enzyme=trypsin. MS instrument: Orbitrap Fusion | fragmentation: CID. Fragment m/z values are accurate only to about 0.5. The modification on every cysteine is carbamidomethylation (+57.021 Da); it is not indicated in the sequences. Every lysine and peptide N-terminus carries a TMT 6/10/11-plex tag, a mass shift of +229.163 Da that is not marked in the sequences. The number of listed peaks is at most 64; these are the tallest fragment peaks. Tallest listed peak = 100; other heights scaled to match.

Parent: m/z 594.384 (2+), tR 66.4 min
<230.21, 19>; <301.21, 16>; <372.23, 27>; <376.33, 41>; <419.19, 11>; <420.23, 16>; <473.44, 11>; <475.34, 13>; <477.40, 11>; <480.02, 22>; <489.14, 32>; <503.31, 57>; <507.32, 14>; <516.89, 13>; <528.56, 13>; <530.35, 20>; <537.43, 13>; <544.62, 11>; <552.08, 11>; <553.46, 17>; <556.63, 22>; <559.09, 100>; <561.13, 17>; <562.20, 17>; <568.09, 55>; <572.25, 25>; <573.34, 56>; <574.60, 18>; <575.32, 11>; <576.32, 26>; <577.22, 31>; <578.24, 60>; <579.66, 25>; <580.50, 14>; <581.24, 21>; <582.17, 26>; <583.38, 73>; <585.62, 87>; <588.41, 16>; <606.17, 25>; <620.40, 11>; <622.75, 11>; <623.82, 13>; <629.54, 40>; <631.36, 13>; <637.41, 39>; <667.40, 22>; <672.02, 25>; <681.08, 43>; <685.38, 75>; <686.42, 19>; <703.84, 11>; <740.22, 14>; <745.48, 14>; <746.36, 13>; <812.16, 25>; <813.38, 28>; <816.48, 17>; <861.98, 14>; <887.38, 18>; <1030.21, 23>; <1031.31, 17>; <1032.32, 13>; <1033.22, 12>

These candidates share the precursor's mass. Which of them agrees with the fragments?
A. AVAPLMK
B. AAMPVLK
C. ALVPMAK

Which one? B, AAMPVLK.

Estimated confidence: very high, 98%
Marked peaks: 585.62 is p-H2O 2+, 685.38 is y(4), 503.31 is b(3), 376.33 is y(1), 489.14 is y(2), 372.23 is b(2), 686.42 is y(4) 13C, 887.38 is y(6), 816.48 is y(5), 588.41 is y(3), 301.21 is b(1), 475.34 is a(3)